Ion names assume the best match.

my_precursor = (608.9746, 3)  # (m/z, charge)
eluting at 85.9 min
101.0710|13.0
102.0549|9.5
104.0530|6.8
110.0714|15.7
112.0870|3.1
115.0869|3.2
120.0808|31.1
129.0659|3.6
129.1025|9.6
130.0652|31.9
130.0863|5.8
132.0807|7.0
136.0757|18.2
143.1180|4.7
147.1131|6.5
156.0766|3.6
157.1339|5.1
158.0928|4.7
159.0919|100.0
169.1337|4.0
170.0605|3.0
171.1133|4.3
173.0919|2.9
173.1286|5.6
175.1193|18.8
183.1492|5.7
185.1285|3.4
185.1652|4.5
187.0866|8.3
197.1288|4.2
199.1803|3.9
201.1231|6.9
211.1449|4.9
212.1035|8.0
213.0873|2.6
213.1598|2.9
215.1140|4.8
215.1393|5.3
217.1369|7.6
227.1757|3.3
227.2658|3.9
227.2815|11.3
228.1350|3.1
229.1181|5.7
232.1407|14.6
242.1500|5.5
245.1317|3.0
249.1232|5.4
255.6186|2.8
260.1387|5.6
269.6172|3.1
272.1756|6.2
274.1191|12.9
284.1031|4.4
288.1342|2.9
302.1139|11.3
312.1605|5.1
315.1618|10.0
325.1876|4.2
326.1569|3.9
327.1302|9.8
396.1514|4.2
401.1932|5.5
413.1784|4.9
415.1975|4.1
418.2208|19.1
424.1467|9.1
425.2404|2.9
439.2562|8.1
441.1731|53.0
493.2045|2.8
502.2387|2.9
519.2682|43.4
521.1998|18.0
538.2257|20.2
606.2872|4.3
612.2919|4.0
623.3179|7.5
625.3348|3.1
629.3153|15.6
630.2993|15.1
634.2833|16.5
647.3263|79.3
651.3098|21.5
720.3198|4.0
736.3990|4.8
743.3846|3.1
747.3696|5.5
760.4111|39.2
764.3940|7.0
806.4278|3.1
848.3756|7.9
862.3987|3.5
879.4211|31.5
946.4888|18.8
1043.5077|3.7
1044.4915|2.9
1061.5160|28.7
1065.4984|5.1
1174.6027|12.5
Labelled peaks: immonium W (159.0919); y5 (647.3263); b4 (441.1731); y4 (519.2682); y6 (760.4111); b8 (879.4211); y8 (1061.5160); b6 (651.3098); b5 (538.2257); y3 (418.2208); y7 (946.4888); y1 (175.1193); b5-NH3 (521.1998); b6-NH3 (634.2833); y5-H2O (629.3153); y5-NH3 (630.2993); y2 (232.1407); immonium Q (101.0710); internal DW-CO (274.1191); y9 (1174.6027); internal DW (302.1139); y5-H2O^2+ (315.1618); b3 (327.1302); b4-NH3 (424.1467); internal PLID (439.2562); b2 (212.1035); a6 (623.3179); b7 (764.3940); internal ID-CO (201.1231); internal ID (229.1181); internal PL-CO (183.1492); y4^2+ (260.1387); b7-NH3 (747.3696); y3-NH3 (401.1932); internal LQ (242.1500); b9 (1065.4984); internal PL (211.1449); a4 (413.1784); a7 (736.3990); y2-NH3 (215.1140); y1-NH3 (158.0928); internal NPL (325.1876); internal IDW (415.1975); internal LI-CO (199.1803); y8-H2O (1043.5077); b8-NH3 (862.3987); internal LI (227.1757); y6-NH3 (743.3846); internal PLIDW (625.3348); immonium R-NH3 (112.0870); y4-NH3 (502.2387); y8-NH3 (1044.4915); internal TW (288.1342)
What it could be:
* PNDNPLIDWLQTWGR (confidence 65%)
* PNDNPLLDWLQTWGR (confidence 35%)
The I/L forms fit the peaks equally well.
Observed mass: 1823.902 Da

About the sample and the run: Digested with trypsin. MS/MS fragmentation: HCD.